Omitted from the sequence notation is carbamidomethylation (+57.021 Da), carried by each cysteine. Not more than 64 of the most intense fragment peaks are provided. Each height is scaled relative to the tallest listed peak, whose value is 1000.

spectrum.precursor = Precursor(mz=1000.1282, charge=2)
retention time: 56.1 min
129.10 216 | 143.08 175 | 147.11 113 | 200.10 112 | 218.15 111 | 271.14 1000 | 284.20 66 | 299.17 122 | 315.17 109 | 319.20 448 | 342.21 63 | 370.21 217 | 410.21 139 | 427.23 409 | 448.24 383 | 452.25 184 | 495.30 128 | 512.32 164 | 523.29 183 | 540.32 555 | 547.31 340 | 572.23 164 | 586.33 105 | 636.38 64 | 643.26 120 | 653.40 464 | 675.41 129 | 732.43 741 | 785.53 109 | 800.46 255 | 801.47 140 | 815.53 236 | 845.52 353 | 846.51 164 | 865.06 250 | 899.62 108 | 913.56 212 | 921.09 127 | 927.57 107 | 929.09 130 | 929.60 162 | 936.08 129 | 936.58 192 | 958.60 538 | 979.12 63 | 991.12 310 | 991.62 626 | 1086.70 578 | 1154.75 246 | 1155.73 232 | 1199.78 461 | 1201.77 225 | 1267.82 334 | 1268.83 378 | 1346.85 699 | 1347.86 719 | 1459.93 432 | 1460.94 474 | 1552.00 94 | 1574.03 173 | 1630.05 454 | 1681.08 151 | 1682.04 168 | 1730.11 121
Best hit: AAQVGLLFLKLLGKVETAK
Match confidence: 99%
Mods: none; Molecular formula: C94H163N23O24; Theoretical neutral mass: 1998.2241 Da; Precursor error: +8.9 ppm; Matched intensity: 83%; Cleavages seen: 17 of 18; Protein match: TELO2-interacting protein 2 (TTI2, Q6NXR4); Species: Homo sapiens
Assignments: 129.10: y(1)-H2O; 143.08: b(2); 147.11: y(1); 200.10: internal AQ; 218.15: y(2); 271.14: b(3); 284.20: internal GLL; 299.17: internal AQV; 319.20: y(3); 342.21: a(4); 370.21: b(4); 410.21: b(5)-NH3; 427.23: b(5); 448.24: y(4); 512.32: b(10)-H2O²⁺; 523.29: b(6)-NH3; 540.32: b(6); 547.31: y(5); 636.38: b(7)-NH3; 653.40: b(7); 675.41: y(6); 732.43: y(7); 800.46: b(8); 815.53: y(15)²⁺; 845.52: y(8); 865.06: y(16)²⁺; 913.56: b(9); 929.09: y(17)²⁺; 929.60: y(17)²⁺ 13C; 958.60: y(9); 991.12: prec-H2O²⁺; 991.62: prec-NH3²⁺; 1086.70: y(10); 1154.75: b(11); 1199.78: y(11); 1267.82: b(12); 1268.83: b(12) 13C; 1346.85: y(12); 1347.86: y(12) 13C; 1459.93: y(13); 1460.94: y(13) 13C; 1552.00: b(15); 1630.05: y(15); 1681.08: b(16)

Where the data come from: Biological source: Homo sapiens. Peptides were produced with trypsin as the protease. Fragmentation type: HCD.